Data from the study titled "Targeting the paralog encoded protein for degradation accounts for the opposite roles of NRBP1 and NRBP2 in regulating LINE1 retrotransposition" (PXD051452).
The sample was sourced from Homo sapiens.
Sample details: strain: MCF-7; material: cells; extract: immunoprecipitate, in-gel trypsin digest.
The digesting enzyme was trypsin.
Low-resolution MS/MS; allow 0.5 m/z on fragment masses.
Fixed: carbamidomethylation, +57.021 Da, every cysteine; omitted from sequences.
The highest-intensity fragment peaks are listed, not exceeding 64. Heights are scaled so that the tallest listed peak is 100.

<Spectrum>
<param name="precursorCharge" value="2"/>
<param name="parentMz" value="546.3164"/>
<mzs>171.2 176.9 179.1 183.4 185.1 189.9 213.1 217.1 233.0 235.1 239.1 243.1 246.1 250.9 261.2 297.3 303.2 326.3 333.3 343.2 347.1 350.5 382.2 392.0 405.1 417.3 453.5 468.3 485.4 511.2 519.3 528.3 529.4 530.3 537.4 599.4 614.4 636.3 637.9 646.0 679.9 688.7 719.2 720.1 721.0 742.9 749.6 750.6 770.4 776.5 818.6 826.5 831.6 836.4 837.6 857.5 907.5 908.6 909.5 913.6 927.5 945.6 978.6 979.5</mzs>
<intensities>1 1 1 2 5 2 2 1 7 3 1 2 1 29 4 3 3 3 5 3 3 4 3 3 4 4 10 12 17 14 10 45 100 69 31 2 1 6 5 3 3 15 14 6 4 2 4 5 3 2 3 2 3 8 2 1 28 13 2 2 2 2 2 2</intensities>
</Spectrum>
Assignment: LAASLW[Trp->Kynurenin]LWK
Confidence in the match: about even, 40%
Observed mass: 1090.618 Da
Labelled peaks:
m/z 333.3: y2
m/z 636.3: y4
m/z 749.6: y5
m/z 836.4: y6
m/z 907.5: y7
m/z 978.6: y8
m/z 185.1: b2
m/z 343.2: b4
m/z 945.6: b8
m/z 818.6: y6-H2O
m/z 927.5: b8-H2O
m/z 537.4: p-H2O++
m/z 837.6: y6 isotope
m/z 908.6: y7 isotope